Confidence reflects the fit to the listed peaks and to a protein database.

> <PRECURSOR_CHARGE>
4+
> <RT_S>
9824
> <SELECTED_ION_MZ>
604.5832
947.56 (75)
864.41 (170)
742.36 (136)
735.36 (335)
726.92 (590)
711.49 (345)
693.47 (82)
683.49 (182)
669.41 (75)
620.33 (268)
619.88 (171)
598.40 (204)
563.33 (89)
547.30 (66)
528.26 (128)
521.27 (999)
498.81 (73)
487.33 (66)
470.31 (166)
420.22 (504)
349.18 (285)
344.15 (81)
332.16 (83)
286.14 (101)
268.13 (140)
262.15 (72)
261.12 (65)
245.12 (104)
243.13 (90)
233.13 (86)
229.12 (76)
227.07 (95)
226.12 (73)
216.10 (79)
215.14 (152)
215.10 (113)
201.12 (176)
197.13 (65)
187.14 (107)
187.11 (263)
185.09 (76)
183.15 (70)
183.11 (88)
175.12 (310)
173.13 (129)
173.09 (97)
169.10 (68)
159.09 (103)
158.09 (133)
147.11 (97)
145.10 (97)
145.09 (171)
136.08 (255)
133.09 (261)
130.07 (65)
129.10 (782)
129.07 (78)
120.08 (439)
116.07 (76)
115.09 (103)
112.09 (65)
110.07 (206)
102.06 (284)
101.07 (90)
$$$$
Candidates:
- RTIVKIPSTLEVDVEDVTASSR (almost certain, 99%)
PTMs: none
Monoisotopic mass: 2414.3017 Da
Mass error: +0.8 ppm
Matched intensity: 66%
Cleavages seen: 15 of 21
Protein match: Protein THEMIS2 (THEMIS2, Q5TEJ8)
Organism: Homo sapiens
Measured neutral mass: 2414.304 Da
Order not shown by the fragments: R1-V4, P7-T9, L10-E11
Interpreted peaks:
102.06 E immonium
112.09 R-NH3 immonium
145.10 TA-CO internal
158.09 y1-NH3
173.09 TA internal
173.13 VT-CO internal
175.12 y1
183.11 VT-H2O internal
185.09 PS internal
187.11 VD-CO internal
187.14 TI-CO internal
197.13 TI-H2O internal
201.12 VT internal
215.10 VD internal
215.14 TI internal
229.12 EV internal
243.13 LE internal
245.12 y2-NH3
262.15 y2
268.13 PST-H2O internal
286.14 PST internal
332.16 y3-NH3
344.15 EVD internal
349.18 y3
420.22 y4
470.31 b4
498.81 b9++
521.27 y5
598.40 b5
619.88 b11++
620.33 y6
669.41 b12++
683.49 a6
693.47 b6-H2O
711.49 b6
726.92 b13++
735.36 y7
864.41 y8

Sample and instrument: The specimen is from Homo sapiens. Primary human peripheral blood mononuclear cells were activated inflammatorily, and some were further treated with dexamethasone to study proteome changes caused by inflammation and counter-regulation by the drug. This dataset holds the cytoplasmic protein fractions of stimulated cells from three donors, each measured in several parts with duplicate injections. Proteins were cut into peptides with trypsin. Fragmentation method: HCD.